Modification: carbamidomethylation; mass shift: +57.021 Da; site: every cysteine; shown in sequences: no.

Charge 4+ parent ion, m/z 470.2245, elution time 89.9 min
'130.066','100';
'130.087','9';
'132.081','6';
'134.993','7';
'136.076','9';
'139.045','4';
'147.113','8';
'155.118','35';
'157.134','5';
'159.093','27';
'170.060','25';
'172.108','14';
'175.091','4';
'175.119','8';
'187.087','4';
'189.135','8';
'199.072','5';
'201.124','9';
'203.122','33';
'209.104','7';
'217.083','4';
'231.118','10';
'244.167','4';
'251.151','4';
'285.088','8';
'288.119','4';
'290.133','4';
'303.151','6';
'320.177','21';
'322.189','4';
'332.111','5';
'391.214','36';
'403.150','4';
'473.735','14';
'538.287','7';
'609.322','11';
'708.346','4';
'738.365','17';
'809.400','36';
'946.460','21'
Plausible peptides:
#1 VMWDTDAIHAEAFAMR[+14.0157] (90%)
Monoisotopic mass: 1876.8600 Da | Mass error: +4.7 ppm | Explained intensity: 54% | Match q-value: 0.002 | Measured neutral mass: 1876.869 Da | Stretches of unproven order: V1-M2, W3-I8
Fragment matches: {"imm. W": 159.09, "y1-NH3": 172.11, "y1": 189.14, "int DT-H2O": 199.07, "a2": 203.12, "int HA": 209.10, "int DT": 217.08, "b2": 231.12, "int IH": 251.15, "int TDA": 288.12, "y2-NH3": 303.15, "y2": 320.18, "int AIH": 322.19, "int DTD": 332.11, "y3": 391.21, "int DTDA": 403.15, "y8 2+": 473.74, "y4": 538.29, "y5": 609.32, "y6": 738.37, "y7": 809.40, "y8": 946.46}

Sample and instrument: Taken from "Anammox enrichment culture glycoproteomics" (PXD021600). The study covers Candidatus Kuenenia stuttgartensis and Candidatus Brocadia sapporoensis. Bead-beating lysis, TCA precipitation, reduction/alkylation, trypsin digestion, HLB desalting, optional ZIC glycopeptide enrichment or in-gel digestion; nanoLC C18 on Q Exactive Plus, DDA top10 (MS2 17K or 140K resolution). The sample: material: enrichment culture biomass. Proteolytic enzyme: trypsin. The fragmentation method was HCD.